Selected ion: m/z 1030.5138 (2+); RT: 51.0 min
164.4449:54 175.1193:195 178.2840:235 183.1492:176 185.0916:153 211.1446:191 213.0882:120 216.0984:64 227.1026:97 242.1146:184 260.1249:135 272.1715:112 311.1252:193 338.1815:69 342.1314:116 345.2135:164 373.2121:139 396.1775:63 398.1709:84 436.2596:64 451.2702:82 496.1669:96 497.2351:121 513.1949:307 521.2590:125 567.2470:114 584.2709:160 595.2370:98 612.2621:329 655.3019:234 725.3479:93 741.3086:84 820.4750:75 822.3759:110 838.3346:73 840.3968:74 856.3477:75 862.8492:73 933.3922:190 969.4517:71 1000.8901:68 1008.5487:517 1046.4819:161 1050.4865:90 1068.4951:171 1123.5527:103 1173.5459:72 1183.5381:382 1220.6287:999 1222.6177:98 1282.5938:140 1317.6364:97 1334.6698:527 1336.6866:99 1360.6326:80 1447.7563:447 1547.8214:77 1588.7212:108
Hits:
1. DPEGNVIDPDSTGAIQLYR, 90%
Modified residues: none; Calculated mass: 2058.9858 Da; Precursor mass error: +13.2 ppm; Matched intensity: 42%; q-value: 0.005; Measured neutral mass: 2059.013 Da; Stretches of unproven order: D1-P2, G4-N5, S11-T12, G13-Q16
Fragment annotation:
- 175.1193: y1
- 338.1815: y2
- 451.2702: y3
- 820.4750: y7
- 1008.5487: y9
- 1123.5527: y10
- 1220.6287: y11
- 1547.8214: y14
- 213.0882: b2
- 342.1314: b3
- 513.1949: b5
- 612.2621: b6
- 725.3479: b7
- 1317.6364: y12-H2O
- 496.1669: b5-NH3
- 595.2370: b6-NH3
- 822.3759: b8-H2O
- 185.0916: a2
- 584.2709: a6
- 398.1709: internal PEGN
- 497.2351: internal PEGNV

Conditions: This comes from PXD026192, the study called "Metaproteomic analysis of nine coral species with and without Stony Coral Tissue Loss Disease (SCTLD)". Sample details: organism: Pseudodiploria clivosa; material: coral nubbin (tissue with skeleton). enzyme=trypsin. The experiment used Orbitrap Fusion Lumos as its mass spectrometer.